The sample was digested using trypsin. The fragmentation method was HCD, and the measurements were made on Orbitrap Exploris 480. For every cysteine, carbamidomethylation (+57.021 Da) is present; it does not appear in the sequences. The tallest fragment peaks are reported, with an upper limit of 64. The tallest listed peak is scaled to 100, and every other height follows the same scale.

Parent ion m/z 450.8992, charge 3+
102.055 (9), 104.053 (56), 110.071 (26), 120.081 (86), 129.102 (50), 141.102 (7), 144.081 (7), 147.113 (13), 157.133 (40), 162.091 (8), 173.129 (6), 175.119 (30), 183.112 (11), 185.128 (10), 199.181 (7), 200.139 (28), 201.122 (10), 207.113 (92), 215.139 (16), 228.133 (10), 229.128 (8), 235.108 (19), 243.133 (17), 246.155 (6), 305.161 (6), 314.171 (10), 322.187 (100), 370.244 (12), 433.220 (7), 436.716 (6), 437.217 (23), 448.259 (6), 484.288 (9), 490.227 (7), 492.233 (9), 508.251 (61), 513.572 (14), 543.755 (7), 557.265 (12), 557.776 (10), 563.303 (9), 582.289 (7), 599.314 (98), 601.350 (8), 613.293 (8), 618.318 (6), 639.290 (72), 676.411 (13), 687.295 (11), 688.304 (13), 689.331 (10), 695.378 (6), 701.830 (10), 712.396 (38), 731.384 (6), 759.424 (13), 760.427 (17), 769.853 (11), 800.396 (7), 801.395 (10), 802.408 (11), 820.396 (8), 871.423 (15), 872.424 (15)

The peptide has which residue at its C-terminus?
The residue is arginine (R).

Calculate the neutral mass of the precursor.
Multiplying (m/z − 1.00728) by 3 gives a neutral mass of 1349.676 Da.

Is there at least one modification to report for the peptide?
None to report.

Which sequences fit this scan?
KGAINDLMADFR
How sure: 99%
Next best: nothing close

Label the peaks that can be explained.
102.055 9 unassigned
104.053 56 imm. M
110.071 26 unassigned
120.081 86 b3-H2O++
129.102 50 unassigned
141.102 7 unassigned
144.081 7 unassigned
147.113 13 unassigned
157.133 40 int(AI-CO)
162.091 8 unassigned
173.129 6 unassigned
175.119 30 y1
183.112 11 unassigned
185.128 10 int(AI)
199.181 7 unassigned
200.139 28 int(IN-CO)
201.122 10 unassigned
207.113 92 unassigned
215.139 16 unassigned
228.133 10 int(IN)
229.128 8 unassigned
235.108 19 unassigned
243.133 17 unassigned
246.155 6 unassigned
305.161 6 y2-NH3
314.171 10 unassigned
322.187 100 y2
370.244 12 b4
433.220 7 unassigned
436.716 6 unassigned
437.217 23 y3
448.259 6 unassigned
484.288 9 b5
490.227 7 unassigned
492.233 9 unassigned
508.251 61 y4
513.572 14 unassigned
543.755 7 unassigned
557.265 12 unassigned
557.776 10 unassigned
563.303 9 unassigned
582.289 7 b6-NH3
599.314 98 b6
601.350 8 unassigned
613.293 8 unassigned
618.318 6 unassigned
639.290 72 y5
676.411 13 unassigned
687.295 11 unassigned
688.304 13 unassigned
689.331 10 unassigned
695.378 6 b7-NH3
701.830 10 unassigned
712.396 38 b7
731.384 6 unassigned
759.424 13 unassigned
760.427 17 unassigned
769.853 11 unassigned
800.396 7 unassigned
801.395 10 unassigned
802.408 11 unassigned
820.396 8 unassigned
871.423 15 unassigned
872.424 15 unassigned

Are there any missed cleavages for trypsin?
Uncut after K1; total 1.

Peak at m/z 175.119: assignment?
m/z 175.119, ion y1, the last residue (R), charge 1+.

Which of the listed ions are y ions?
y1, y2, y3, y4 and y5.